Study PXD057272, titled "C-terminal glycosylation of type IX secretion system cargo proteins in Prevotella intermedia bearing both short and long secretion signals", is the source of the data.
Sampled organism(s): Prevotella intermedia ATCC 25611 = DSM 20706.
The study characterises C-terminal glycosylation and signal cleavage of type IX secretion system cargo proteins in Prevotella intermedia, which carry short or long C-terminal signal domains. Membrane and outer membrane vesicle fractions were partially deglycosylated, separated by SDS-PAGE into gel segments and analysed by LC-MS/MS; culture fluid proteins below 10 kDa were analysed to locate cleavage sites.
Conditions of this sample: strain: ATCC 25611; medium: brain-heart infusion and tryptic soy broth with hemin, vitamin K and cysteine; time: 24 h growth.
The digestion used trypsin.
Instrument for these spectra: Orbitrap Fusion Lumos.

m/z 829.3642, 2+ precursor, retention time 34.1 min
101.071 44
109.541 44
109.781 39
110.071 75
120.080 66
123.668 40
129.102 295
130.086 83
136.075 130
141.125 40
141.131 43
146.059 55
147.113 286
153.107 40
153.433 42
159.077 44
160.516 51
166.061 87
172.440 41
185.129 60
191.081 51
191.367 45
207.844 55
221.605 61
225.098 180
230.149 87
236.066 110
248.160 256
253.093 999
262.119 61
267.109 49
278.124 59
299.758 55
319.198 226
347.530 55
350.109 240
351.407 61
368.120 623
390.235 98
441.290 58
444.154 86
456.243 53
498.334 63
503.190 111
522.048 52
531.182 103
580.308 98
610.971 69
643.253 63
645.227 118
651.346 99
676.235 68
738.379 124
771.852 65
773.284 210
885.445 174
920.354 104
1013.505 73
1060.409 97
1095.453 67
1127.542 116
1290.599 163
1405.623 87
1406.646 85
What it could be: {"DHDYNQFSAW(kyn)AATK": "90%"}
Calculated monoisotopic mass: 1656.7168 Da
Precursor mass error: -1.8 ppm
Explained intensity: 72%
Bonds covered: 13 of 13
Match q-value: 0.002
Observed mass: 1656.714 Da
What each peak is: 101.071 Q immonium | 110.071 H immonium | 120.080 F immonium | 129.102 y1-H2O | 130.086 y1-NH3 | 136.075 Y immonium | 147.113 y1 | 159.077 internal-SA | 225.098 a2 | 230.149 y2-H2O | 248.160 y2 | 253.093 b2 | 262.119 internal-AW(kyn) | 319.198 y3 | 350.109 b3-H2O | 368.120 b3 | 390.235 y4 | 503.190 a4 | 531.182 b4 | 580.308 y5 | 645.227 b5 | 651.346 y6 | 738.379 y7 | 771.852 y13²⁺ | 773.284 b6 | 885.445 y8 | 920.354 b7 | 1013.505 y9 | 1060.409 b9-H2O | 1127.542 y10